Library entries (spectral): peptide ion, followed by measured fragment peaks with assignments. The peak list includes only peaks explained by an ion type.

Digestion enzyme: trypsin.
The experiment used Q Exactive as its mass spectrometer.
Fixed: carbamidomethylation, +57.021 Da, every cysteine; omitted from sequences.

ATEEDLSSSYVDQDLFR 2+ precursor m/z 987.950
155.081 <10> b2-H2O+
173.092 <11> b2+
175.119 <14> y1+
284.125 <12> b3-H2O+
374.118 <14> int(EED)
550.300 <14> y4+
678.357 <40> y5+
793.385 <38> y6+
1055.510 <20> y8+
1142.558 <50> y9+
1229.583 <42> y10+
1316.624 <100> y11+
Confidence in the match: 99%

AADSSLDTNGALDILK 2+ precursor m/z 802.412
115.087 <27> a2+
130.087 <14> y1-NH3+
143.082 <43> b2+
147.113 <24> y1+
203.067 <27> int(DS)
258.109 <44> b3+
260.196 <26> y2+
373.280 <35> y3+
414.160 <27> b5-H2O+
488.311 <32> y4+
601.387 <24> y5+
843.488 <31> y8+
944.547 <40> y9+
1059.559 <100> y10+
1172.664 <45> y11+
Confidence in the match: 99%